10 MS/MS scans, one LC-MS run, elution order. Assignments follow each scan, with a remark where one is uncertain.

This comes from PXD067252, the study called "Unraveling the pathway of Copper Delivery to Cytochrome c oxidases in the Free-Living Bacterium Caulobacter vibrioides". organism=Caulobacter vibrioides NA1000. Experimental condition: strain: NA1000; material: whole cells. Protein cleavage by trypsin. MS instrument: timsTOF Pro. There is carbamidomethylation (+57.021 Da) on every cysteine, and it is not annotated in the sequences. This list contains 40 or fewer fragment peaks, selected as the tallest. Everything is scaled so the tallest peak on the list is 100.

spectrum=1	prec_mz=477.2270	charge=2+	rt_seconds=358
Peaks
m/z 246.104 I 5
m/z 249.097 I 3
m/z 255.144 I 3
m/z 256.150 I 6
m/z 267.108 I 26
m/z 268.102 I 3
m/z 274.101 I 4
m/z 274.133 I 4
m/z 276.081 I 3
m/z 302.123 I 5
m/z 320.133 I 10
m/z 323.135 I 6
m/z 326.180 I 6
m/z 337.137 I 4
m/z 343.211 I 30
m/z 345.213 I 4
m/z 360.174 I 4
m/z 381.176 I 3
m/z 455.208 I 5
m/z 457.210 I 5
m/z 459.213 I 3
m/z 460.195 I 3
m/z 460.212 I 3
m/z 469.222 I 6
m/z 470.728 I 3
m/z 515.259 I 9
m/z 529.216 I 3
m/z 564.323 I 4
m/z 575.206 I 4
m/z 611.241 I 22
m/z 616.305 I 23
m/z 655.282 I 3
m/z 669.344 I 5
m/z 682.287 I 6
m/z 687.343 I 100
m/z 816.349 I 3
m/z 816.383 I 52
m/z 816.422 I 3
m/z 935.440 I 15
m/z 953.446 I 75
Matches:
1. HEATGDAPR, 99%
Modified residues: none
Cleavages seen: 6 of 8
Protein: DEAD-box RNA helicase-like protein (CCNA_01546, A0A0H3C896)
Species: Caulobacter vibrioides
Residues the ladder does not order: G5-D6, P8-R9
Assignments: 343.211 [y3], 515.259 [y5], 616.305 [y6], 687.343 [y7], 816.383 [y8], 267.108 [b2], 611.241 [b6], 682.287 [b7], 255.144 [y2-17], 326.180 [y3-17], 669.344 [y7-18], 249.097 [b2-18], 320.133 [b3-18], 953.446 [precursor], 274.101 [int. TGD]

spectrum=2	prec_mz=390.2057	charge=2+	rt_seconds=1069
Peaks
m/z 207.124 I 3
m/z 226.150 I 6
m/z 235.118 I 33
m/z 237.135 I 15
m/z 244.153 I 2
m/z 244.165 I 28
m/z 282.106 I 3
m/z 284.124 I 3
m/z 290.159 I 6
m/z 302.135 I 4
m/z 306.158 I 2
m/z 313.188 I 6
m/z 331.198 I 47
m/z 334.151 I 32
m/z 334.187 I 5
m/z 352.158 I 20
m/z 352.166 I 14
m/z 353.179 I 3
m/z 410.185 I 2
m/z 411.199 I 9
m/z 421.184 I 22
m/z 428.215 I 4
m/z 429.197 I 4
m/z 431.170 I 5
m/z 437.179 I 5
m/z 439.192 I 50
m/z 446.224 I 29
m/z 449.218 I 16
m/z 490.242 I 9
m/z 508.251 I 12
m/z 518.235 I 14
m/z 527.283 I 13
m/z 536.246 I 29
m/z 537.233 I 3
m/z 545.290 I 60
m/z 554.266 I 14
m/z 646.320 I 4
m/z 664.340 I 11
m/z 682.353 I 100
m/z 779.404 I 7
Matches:
1. (pyro)-QQAAGPKP, 85%
Modified residues: cyclisation to pyroglutamate on the N-terminus
Cleavages seen: 3 of 7
Protein: Metallo-beta-lactamase (mbl1, Q93L40)
Species: Caulobacter vibrioides
Residues the ladder does not order: Q1-G5
Assignments: 244.165 [y2], 439.192 [b5], 536.246 [b6], 664.340 [b7], 421.184 [b5-18], 518.235 [b6-18], 646.320 [b7-18], 411.199 [a5], 508.251 [a6], 779.404 [precursor]

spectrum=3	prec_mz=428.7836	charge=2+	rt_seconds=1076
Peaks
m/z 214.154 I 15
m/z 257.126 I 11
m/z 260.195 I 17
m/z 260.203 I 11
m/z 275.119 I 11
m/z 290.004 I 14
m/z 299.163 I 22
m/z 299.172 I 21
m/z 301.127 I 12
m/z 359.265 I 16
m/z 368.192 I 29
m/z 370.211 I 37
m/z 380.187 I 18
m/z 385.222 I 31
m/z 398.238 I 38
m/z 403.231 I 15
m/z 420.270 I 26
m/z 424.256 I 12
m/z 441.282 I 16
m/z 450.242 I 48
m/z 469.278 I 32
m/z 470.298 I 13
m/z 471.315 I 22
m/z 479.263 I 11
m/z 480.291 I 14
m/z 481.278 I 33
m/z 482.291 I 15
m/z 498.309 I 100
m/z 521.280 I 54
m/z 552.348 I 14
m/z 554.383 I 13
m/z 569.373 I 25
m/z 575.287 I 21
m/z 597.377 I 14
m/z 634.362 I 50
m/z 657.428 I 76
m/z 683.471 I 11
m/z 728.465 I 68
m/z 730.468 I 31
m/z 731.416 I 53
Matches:
1. KAGQIVLK, 98%
Modified residues: none
Cleavages seen: 5 of 7
Protein: FtsZ-localized protein C (fzlC, A0A0H3C3S1)
Species: Caulobacter vibrioides
Residues the ladder does not order: G3-Q4, L7-K8
Assignments: 260.195 [y2], 359.265 [y3], 657.428 [y6], 728.465 [y7], 385.222 [b4], 498.309 [b5], 597.377 [b6], 368.192 [b4-17], 480.291 [b5-18], 481.278 [b5-17], 569.373 [a6], 420.270 [precursor-17^2+], 257.126 [int. AGQ], 299.172 [int. GQI], 370.211 [int. AGQI], 398.238 [int. GQIV]

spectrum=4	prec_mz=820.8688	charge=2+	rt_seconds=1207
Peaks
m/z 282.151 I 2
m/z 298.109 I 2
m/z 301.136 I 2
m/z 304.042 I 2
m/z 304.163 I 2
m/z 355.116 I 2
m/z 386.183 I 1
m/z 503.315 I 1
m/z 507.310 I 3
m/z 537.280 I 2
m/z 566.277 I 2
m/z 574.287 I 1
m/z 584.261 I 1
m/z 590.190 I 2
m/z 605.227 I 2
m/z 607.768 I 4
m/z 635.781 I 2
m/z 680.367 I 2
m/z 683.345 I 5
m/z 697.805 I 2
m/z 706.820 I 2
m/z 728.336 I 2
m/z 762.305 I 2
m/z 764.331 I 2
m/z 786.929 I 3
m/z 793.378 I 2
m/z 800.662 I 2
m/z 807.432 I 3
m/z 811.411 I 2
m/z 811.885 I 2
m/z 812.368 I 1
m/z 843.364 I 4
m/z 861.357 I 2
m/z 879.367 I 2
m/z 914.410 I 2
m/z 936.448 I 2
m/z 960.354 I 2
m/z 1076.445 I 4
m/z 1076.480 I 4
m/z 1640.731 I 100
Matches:
1. LDAAGHYDDHEIER, 90%
Modified residues: none
Cleavages seen: 8 of 13
Protein: Type I restriction-modification system restriction subunit (CCNA_00659, A0A0H3C5A5)
Species: Caulobacter vibrioides
Residues the ladder does not order: G5-H6, H10-I12, E13-R14
Assignments: 304.163 [y2], 683.345 [y5], 1076.480 [y8], 635.781 [y10^2+], 706.820 [y12^2+], 764.331 [y13^2+], 728.336 [b7], 843.364 [b8], 697.805 [y12-18^2+], 282.151 [b3-18], 812.368 [precursor-17^2+], 1640.731 [precursor]

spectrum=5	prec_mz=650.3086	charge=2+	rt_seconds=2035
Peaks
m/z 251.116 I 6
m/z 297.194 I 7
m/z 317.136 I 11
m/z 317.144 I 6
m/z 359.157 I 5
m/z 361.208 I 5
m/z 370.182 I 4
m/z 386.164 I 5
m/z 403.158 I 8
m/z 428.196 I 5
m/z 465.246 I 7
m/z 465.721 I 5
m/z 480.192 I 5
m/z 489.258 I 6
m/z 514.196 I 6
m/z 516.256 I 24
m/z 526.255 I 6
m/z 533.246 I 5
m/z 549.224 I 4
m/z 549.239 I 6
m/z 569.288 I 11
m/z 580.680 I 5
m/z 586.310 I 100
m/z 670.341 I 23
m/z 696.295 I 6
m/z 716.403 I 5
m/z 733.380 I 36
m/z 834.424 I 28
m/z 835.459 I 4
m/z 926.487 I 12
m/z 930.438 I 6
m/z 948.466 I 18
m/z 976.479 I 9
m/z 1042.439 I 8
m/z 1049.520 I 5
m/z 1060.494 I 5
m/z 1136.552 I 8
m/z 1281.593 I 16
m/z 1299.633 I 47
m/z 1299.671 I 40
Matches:
1. YSTNTFPQWR, 99%
Modified residues: none
Cleavages seen: 7 of 9
Protein: Glutamate synthase [NADPH] large chain (gltB, A0A0H3CDU5)
Species: Caulobacter vibrioides
Residues the ladder does not order: Q8-R10
Assignments: 489.258 [y3], 586.310 [y4], 733.380 [y5], 834.424 [y6], 948.466 [y7], 1049.520 [y8], 1136.552 [y9], 569.288 [y4-17], 516.256 [y8-18^2+], 696.295 [b6-18], 317.144 [int. TNT]

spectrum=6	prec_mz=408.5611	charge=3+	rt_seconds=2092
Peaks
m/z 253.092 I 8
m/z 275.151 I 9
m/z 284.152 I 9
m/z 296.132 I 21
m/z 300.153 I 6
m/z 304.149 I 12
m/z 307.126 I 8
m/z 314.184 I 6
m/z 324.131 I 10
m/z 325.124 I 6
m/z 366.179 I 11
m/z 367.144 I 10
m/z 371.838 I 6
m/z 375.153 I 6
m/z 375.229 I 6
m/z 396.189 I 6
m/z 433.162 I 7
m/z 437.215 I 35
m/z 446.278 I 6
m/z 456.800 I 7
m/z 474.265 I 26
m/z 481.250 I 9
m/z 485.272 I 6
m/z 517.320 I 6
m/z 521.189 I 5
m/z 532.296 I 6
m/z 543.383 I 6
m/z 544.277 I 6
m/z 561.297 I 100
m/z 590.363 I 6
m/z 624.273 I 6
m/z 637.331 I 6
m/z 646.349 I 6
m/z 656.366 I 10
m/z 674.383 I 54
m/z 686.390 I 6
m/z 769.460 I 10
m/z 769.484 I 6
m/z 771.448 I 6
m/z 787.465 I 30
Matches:
1. LADHILSALDR, 99%
Modified residues: none
Cleavages seen: 5 of 10
Protein: Transcriptional regulator CztR (cztR, A0A0H3CDL3)
Species: Caulobacter vibrioides
Residues the ladder does not order: L1-D3, A8-R11
Assignments: 474.265 [y4], 561.297 [y5], 674.383 [y6], 787.465 [y7], 300.153 [b3], 437.215 [b4], 544.277 [y5-17], 656.366 [y6-18], 769.460 [y7-18], 253.092 [int. DH], 324.131 [int. ADH], 366.179 [int. DHI]

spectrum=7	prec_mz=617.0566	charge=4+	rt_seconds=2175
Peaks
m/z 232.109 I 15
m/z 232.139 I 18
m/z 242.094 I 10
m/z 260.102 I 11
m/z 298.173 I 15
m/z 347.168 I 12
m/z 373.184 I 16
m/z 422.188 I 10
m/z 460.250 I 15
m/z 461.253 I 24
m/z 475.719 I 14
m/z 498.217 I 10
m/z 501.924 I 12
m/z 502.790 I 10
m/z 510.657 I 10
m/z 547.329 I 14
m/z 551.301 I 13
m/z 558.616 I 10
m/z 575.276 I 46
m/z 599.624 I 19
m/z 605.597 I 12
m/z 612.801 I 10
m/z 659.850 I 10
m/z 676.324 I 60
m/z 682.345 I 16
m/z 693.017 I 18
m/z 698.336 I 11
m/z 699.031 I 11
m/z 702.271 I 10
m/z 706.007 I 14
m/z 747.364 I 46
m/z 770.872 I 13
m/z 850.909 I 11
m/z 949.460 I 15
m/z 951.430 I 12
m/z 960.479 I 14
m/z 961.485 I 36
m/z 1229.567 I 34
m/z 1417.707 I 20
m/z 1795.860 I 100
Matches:
1. QMIPVTPAVHYHMGGVATDLDGR, 90%
Modified residues: none
Cleavages seen: 10 of 22
Protein: L-aspartate oxidase (nadB, Q9A4C3)
Species: Caulobacter vibrioides
Residues the ladder does not order: Q1-M2, P4-T6, P7-M13, G14-V16, G22-R23
Assignments: 232.139 [y2], 347.168 [y3], 460.250 [y4], 575.276 [y5], 676.324 [y6], 747.364 [y7], 960.479 [y10], 1795.860 [y17], 698.336 [y20^3+], 260.102 [b2], 373.184 [b3], 242.094 [b2-18], 551.301 [b5-18], 850.909 [b16-18^2+], 232.109 [a2], 612.801 [precursor-17^4+], 298.173 [int. PVT]

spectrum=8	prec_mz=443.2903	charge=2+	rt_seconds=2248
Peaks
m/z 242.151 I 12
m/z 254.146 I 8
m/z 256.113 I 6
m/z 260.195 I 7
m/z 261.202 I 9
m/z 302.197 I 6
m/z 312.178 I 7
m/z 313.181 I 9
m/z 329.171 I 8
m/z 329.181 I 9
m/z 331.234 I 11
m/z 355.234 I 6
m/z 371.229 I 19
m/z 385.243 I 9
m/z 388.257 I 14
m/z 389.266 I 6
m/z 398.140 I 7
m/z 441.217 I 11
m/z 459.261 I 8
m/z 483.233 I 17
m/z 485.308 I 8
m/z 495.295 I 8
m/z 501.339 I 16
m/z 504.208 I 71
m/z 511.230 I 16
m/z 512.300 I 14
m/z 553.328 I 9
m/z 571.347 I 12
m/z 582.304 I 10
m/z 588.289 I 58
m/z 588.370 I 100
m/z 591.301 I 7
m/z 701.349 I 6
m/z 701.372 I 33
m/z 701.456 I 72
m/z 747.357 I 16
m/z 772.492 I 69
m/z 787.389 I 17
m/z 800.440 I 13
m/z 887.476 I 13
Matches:
1. LALSLQIK, 99%
Modified residues: none
Cleavages seen: 6 of 7
Protein: TonB-dependent receptor (CCNA_01859, A0A0H3C8C8)
Species: Caulobacter vibrioides
Residues the ladder does not order: I7-K8
Assignments: 260.195 [y2], 388.257 [y3], 501.339 [y4], 588.370 [y5], 701.456 [y6], 772.492 [y7], 385.243 [b4], 371.229 [y3-17], 571.347 [y5-17], 242.151 [int. LQ], 329.181 [int. SLQ], 355.234 [int. LQI]
Likely also present: WGGGGIVLFEHR, 3+, precursor 443.23. Ions: 312.178 [y2], 441.217 [y3], 588.289 [y4], 701.372 [y5], 800.440 [y6], 887.476 [b9]

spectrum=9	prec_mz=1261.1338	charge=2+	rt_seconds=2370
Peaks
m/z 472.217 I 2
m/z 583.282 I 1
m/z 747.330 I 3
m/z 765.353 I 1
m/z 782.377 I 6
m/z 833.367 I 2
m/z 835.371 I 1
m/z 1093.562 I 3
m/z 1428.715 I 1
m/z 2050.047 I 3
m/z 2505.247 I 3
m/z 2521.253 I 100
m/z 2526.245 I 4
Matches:
1. AQSNAPNVPLTPGVQTISPMPMDR, 60%
Assignments: 833.367 [y7], 1428.715 [y13], 2050.047 [y19], 472.217 [b5], 782.377 [b8], 1093.562 [b11], 765.353 [b8-17], 2521.253 [precursor]

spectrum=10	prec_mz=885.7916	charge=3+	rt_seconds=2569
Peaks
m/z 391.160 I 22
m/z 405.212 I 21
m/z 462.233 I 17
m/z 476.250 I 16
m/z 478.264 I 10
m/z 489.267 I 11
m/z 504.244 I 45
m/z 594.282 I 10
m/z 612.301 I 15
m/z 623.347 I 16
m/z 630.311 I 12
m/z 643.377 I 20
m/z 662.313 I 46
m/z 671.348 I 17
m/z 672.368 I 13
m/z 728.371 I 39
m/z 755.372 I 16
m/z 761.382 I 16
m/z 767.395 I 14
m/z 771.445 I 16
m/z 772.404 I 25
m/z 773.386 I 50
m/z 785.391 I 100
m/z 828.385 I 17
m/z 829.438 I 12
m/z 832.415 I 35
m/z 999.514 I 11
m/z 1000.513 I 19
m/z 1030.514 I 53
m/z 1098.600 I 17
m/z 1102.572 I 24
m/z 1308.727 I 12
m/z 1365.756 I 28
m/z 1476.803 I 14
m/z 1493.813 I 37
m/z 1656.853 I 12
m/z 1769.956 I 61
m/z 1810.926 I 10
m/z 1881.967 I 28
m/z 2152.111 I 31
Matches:
1. AFGDLPATPGVGLAQSAAFVGGPQAEAR, 90%
Modified residues: none
Cleavages seen: 7 of 27
Protein: Zinc protease (CCNA_03509, A0A0H3CBS2)
Species: Caulobacter vibrioides
Residues the ladder does not order: A1-D4, P6-T8, P9-A17, A18-V20, P23-R28
Assignments: 671.348 [y6], 728.371 [y7], 785.391 [y8], 1102.572 [y11], 2152.111 [y23], 391.160 [b4], 504.244 [b5], 773.386 [b8], 755.372 [b8-18], 476.250 [a5]